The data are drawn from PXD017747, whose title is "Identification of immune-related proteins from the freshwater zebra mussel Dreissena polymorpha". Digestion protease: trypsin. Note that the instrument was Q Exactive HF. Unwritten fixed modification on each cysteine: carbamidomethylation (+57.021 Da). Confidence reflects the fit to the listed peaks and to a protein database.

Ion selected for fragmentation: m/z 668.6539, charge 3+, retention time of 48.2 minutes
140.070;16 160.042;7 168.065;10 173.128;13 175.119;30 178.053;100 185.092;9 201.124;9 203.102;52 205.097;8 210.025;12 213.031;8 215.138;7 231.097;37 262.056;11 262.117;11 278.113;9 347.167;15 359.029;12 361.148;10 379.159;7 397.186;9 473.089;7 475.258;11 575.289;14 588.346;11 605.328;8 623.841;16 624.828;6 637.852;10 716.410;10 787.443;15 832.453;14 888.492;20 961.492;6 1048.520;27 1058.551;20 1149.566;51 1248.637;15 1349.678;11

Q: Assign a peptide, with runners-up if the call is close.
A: TEFGGYTVTCTAQLKGDR [99%]

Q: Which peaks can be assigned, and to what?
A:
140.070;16[unknown] 160.042;7[unknown] 168.065;10[unknown] 173.128;13[int. TV-CO] 175.119;30[y1] 178.053;100[unknown] 185.092;9[unknown] 201.124;9[int. TV] 203.102;52[a2] 205.097;8[int. FG] 210.025;12[unknown] 213.031;8[unknown] 215.138;7[unknown] 231.097;37[b2] 262.056;11[unknown] 262.117;11[int. FGG] 278.113;9[int. GGY] 347.167;15[y3] 359.029;12[unknown] 361.148;10[unknown] 379.159;7[int. GGYT] 397.186;9[unknown] 473.089;7[unknown] 475.258;11[y4] 575.289;14[y10++] 588.346;11[y5] 605.328;8[unknown] 623.841;16[unknown] 624.828;6[y11++] 637.852;10[unknown] 716.410;10[y6] 787.443;15[y7] 832.453;14[unknown] 888.492;20[y8] 961.492;6[unknown] 1048.520;27[y9] 1058.551;20[unknown] 1149.566;51[y10] 1248.637;15[y11] 1349.678;11[y12]

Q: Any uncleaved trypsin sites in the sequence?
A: Uncut after K15; total 1.